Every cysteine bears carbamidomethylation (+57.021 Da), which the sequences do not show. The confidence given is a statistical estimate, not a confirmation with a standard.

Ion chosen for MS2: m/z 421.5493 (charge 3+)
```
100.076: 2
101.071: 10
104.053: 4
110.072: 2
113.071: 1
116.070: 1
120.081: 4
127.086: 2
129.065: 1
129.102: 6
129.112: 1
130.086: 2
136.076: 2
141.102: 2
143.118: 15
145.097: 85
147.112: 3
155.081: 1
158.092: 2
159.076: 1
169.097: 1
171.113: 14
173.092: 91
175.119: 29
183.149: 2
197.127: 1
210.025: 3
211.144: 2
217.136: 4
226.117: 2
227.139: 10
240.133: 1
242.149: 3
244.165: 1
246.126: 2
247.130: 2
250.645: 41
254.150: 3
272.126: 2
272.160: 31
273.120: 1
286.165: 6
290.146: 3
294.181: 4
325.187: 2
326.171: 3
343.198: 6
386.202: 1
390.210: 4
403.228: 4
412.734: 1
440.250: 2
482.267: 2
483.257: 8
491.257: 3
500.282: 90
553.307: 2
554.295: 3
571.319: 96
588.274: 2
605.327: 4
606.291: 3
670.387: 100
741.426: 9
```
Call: GTVQTGLDTSQR
Certainty: 90%
Modifications: none | Elemental formula: C50H87N17O21 | Calculated monoisotopic mass: 1261.6262 Da | Cleavages seen: 6 of 11 | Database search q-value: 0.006 | Taxon: Mus musculus | Residues whose order the peaks leave open: G1-T2, V3-Q4, T5-L7, S10-Q11
Annotated peaks: 101.071 imm. Q; 129.112 imm. R; 158.092 y1-NH3+; 159.076 b2+; 175.119 y1+; 240.133 b3-H2O+; 386.202 b4+; 390.210 y3+; 491.257 y4+; 588.274 y5-H2O+; 606.291 y5+
Likely also present: TAVAPLDR [z=2] - 173.092 b2+; 272.160 b3+; 290.146 y2+; 343.198 b4+; 403.228 y3+; 440.250 b5+; 500.282 y4+; 571.319 y5+; 670.387 y6+; 741.426 y7+

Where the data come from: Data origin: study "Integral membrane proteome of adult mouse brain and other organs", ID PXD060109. The sample analysed here came from Mus musculus. Sample conditions: genotype: wild type; material: heart; extract: integral membrane fraction (carbonate-extracted); time: adult. The digesting enzyme was trypsin.